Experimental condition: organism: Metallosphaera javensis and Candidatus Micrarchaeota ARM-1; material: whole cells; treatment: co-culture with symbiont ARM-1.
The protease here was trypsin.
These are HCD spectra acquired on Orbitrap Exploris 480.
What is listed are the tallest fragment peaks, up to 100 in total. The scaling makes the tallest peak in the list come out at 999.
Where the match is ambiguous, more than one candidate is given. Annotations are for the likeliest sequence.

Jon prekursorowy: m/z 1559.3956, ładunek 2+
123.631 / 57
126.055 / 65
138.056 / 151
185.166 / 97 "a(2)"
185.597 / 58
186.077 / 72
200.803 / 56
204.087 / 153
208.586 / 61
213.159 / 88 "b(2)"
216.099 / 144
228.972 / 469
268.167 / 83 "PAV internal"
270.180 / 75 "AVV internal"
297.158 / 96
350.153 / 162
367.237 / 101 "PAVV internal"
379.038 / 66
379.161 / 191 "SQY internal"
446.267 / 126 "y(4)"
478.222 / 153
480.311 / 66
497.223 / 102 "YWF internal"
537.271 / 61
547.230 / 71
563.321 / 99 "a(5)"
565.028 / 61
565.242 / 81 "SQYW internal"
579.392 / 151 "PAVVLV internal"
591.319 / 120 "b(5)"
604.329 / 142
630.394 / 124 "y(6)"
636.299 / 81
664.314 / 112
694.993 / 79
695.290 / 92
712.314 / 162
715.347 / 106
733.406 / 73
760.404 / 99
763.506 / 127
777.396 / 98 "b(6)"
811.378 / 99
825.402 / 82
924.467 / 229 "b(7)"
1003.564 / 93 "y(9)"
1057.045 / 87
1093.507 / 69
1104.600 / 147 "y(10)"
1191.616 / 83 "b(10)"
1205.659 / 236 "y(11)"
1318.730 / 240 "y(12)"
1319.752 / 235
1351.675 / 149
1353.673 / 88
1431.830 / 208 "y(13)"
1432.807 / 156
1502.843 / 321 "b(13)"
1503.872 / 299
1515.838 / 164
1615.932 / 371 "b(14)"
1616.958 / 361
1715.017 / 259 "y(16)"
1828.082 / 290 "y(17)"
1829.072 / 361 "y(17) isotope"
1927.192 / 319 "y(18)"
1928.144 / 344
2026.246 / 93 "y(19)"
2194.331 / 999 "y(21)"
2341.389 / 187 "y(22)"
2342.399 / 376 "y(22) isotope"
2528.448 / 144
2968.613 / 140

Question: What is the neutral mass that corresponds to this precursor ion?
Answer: 3116.777 Da; that is (m/z − 1.00728) times 2.

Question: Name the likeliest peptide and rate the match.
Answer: IVSQYWFPAVVLVIALLTTMIEALSLAR [0.99]